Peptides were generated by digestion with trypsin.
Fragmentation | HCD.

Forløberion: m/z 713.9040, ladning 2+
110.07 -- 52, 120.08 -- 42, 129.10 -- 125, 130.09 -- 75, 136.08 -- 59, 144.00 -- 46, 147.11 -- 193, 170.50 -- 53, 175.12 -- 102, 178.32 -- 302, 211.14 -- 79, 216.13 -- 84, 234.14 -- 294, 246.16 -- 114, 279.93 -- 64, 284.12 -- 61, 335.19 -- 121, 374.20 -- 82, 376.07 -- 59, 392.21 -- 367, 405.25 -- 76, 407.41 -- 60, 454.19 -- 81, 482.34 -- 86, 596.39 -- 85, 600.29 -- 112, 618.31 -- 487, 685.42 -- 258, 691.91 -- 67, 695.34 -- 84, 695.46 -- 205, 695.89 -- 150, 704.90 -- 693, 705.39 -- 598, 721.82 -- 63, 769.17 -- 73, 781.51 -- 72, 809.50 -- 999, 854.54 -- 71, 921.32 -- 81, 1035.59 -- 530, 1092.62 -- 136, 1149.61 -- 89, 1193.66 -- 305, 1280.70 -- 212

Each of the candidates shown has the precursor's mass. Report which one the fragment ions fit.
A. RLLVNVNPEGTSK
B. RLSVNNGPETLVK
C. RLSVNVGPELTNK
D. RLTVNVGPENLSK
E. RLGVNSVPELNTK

Answer: A

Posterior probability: 99%
Labelled peaks:
129.10  y1-H2O
130.09  y1-NH3
147.11  y1
216.13  y2-H2O
234.14  y2
284.12  PEG internal
335.19  y3
374.20  y4-H2O
392.21  y4
405.25  b7(2+)
482.34  b4
596.39  b5
600.29  y6-H2O
618.31  y6
695.46  b6
704.90  precursor-H2O(2+)
705.39  precursor-NH3(2+)
809.50  b7
1035.59  b9
1092.62  b10
1193.66  b11
1280.70  b12